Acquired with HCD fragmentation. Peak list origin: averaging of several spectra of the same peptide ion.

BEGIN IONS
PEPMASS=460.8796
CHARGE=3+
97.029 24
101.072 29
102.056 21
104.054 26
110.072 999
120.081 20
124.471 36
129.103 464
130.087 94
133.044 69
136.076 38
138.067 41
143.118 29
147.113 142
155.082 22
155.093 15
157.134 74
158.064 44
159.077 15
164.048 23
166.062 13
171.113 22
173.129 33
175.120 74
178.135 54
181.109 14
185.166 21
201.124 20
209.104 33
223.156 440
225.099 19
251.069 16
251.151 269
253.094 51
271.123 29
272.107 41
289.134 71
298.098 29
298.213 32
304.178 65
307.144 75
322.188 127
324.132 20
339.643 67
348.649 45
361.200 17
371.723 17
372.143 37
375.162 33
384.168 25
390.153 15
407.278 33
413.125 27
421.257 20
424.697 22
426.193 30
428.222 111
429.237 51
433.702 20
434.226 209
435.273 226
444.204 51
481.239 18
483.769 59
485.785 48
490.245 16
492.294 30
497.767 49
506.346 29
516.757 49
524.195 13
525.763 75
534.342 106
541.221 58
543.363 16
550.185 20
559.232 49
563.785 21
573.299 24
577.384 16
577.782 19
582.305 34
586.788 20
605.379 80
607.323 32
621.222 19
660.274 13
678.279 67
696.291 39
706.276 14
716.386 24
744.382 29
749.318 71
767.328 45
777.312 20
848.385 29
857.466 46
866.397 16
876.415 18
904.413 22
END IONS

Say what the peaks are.
immonium H (110.072), y1-H2O (129.103), a2 (223.156), b2 (251.151), b4 (435.273), y1 (147.113), b3 (322.188), prec-H3PO4³⁺ (428.222), b5 (534.342), y1-NH3 (130.087), b6 (605.379), y2 (307.144), y2-H2O (289.134), immonium C(cam) (133.044), b3-H2O (304.178), int(HD) (253.094), b8²⁺ (429.237), b8 (857.466), a4 (407.278), int(AH) (209.104), int(IAL) (298.213), a5 (506.346), int(VA-CO) (143.118), int(VA) (171.113), int(LVAH) (421.257), int(AHD) (324.132), int(HD-CO) (225.099), b7²⁺ (371.723), a6 (577.384), int(AH-CO) (181.109)

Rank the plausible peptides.
HIALVAHDH[+79.9663]C[+57.0215]K (99%)

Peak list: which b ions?
b2, b3, b4, b5, b6, b7 and b8.